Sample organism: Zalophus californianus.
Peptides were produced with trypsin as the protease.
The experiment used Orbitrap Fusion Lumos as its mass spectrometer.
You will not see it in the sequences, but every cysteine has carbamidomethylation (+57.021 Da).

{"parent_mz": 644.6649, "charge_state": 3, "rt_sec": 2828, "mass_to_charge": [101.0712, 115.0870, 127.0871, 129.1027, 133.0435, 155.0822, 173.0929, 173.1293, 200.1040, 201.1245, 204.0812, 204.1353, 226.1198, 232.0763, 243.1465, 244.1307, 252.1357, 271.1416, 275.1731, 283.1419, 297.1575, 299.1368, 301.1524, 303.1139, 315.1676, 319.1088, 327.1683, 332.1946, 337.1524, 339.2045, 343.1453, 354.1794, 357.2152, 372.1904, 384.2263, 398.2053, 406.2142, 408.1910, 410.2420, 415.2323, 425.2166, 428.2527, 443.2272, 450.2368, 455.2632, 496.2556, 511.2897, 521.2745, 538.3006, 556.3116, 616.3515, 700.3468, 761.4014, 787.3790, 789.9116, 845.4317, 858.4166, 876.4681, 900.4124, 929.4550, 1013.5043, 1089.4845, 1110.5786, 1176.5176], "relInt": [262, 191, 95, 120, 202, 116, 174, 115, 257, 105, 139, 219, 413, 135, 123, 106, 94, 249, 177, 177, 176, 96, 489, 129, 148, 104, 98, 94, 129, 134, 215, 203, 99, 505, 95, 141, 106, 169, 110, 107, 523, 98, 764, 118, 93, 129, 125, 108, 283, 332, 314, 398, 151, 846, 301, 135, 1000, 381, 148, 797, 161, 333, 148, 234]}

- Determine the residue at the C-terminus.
  K, that is, lysine.

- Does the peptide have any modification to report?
  No reportable modification.

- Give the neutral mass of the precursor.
  1930.973 Da, calculated as (m/z − 1.00728) × 3.

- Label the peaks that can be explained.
  204.1353 -> y2, 275.1731 -> y3, 406.2142 -> y4, 616.3515 -> y6, 876.4681 -> y8, 1110.5786 -> y10, 761.4014 -> y14²⁺, 789.9116 -> y15²⁺, 226.1198 -> b3, 354.1794 -> b4, 129.1027 -> y1-H2O, 845.4317 -> y16-NH3²⁺, 337.1524 -> b4-NH3, 101.0712 -> a2, 283.1419 -> internal GPQ, 297.1575 -> internal LNS-H2O, 299.1368 -> internal NSP, 315.1676 -> internal LNS

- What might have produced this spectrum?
  AGPQGPLNSPHPYPLMAGK 99%

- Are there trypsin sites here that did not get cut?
  The peptide contains none.

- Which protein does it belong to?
  Inter-alpha-trypsin inhibitor heavy chain H4 isoform X1 (ITIH4, A0A6J2C4Q0), residues 651 to 669.

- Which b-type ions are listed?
  b3 and b4.